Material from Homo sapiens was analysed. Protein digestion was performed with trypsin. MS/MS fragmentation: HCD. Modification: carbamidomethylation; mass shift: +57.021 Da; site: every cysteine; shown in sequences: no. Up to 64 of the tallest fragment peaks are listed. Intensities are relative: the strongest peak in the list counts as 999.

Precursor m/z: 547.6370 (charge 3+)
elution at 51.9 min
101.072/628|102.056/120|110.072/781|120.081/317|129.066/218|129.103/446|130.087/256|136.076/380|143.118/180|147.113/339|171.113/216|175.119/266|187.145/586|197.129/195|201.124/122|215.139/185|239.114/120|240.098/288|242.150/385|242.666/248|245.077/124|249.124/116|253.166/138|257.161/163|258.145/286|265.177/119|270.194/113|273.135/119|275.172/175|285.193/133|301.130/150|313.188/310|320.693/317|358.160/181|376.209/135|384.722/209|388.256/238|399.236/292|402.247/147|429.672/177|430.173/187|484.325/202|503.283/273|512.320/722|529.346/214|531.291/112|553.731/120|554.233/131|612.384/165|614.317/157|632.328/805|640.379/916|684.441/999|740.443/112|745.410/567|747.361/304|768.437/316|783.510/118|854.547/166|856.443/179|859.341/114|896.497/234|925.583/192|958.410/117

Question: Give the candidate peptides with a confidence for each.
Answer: IRELQQQIEDLQK (near certain, 99%)

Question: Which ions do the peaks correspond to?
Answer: {"147.113": "y1", "275.172": "y2", "388.256": "y3", "503.283": "y4", "632.328": "y5", "745.410": "y6", "270.194": "b2", "399.236": "b3", "512.320": "b4", "640.379": "b5", "320.693": "b5²⁺", "768.437": "b6", "384.722": "b6²⁺", "896.497": "b7", "129.103": "y1-H2O", "130.087": "y1-NH3", "257.161": "y2-H2O", "258.145": "y2-NH3", "614.317": "y5-H2O", "856.443": "y7-NH3", "253.166": "b2-NH3", "376.209": "b6-NH3²⁺", "484.325": "a4", "612.384": "a5", "740.443": "a6", "358.160": "IED internal", "101.072": "Q immonium", "102.056": "E immonium"}

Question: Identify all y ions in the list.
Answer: y1, y2, y3, y4, y5 and y6.

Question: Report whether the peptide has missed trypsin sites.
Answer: After R2; 1 in total.

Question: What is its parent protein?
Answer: Protein Hook homolog 1 (HOOK1, Q9UJC3), residues 517 to 529.